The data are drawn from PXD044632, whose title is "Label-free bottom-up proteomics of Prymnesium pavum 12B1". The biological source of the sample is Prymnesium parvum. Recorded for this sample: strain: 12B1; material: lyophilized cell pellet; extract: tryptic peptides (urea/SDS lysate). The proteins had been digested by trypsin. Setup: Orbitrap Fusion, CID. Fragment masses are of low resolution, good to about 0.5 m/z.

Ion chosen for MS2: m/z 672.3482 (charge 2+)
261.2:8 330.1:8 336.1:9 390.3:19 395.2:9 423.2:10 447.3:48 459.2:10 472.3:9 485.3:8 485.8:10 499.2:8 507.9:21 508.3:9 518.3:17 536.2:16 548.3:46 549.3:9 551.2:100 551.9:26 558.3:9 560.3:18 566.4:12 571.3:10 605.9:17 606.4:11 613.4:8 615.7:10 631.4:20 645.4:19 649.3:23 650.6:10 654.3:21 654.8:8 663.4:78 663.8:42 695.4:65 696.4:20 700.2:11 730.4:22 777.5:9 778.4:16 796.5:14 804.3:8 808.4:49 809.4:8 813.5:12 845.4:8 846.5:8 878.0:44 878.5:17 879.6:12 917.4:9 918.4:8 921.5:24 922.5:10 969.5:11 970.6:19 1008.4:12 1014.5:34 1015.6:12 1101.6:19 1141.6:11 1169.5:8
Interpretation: TTGYLLFTGSQR
Confidence in the match: secure
Modified residues: none
Precursor mass error: -4.7 ppm
Intensity explained: 44%
Backbone bonds with an ion: 8 of 11
Protein: HMG box domain-containing protein (AB1Y20_002792, A0AB34JAE1)
Species: Prymnesium parvum
Neutral mass: 1342.682 Da
Residues whose order the peaks leave open: G3-Y4, S10-Q11
Interpreted peaks:
y3 390.3
y4 447.3
y5 548.3
y6 695.4
y7 808.4
y8 921.5
y10 1141.6
y10(2+) 571.3
b4 423.2
b5 536.2
b6 649.3
b7 796.5
b11 1169.5
b5-H2O 518.3
b6-H2O 631.4
b7-H2O 778.4
a4 395.2
a5 508.3
prec-H2O(2+) 663.4
y5 isotope 549.3
y6 isotope 696.4
y7 isotope 809.4
y8 isotope 922.5